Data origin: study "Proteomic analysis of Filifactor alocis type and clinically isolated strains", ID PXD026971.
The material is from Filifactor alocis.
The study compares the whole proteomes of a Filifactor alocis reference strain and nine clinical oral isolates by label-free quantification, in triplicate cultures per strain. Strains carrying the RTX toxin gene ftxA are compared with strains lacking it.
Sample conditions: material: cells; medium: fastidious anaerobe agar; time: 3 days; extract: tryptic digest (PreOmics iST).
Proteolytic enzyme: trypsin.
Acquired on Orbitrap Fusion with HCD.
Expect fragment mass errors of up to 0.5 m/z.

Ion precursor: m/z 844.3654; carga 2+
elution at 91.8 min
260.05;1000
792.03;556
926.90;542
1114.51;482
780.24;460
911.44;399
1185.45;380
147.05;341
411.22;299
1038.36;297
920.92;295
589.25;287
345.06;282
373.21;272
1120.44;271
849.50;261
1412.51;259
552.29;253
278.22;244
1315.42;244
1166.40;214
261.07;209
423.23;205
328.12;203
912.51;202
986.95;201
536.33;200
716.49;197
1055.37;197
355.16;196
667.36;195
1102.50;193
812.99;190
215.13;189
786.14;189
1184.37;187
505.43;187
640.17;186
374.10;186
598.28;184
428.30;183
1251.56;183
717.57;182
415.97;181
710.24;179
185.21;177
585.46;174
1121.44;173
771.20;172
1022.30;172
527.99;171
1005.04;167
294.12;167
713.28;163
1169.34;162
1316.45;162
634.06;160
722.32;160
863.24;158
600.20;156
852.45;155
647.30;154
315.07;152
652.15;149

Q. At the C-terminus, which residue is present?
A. K, that is, lysine.

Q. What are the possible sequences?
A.
1. SGDLMEQFLDEEM[+15.9949]K, almost certain

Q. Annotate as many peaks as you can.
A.
147.05	y1
294.12	y2
423.23	y3
552.29	y4
667.36	y5
780.24	y6
1055.37	y8
1184.37	y9
1315.42	y10
260.05	b3
373.21	b4
1038.36	y8-NH3
1166.40	y9-H2O
792.03	y13-H2O++
355.16	b4-H2O
345.06	a4
1316.45	y10 isotope

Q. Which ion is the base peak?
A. m/z 260.05 corresponds to b3, i.e. the first 3 residues (SGD), charge 1+.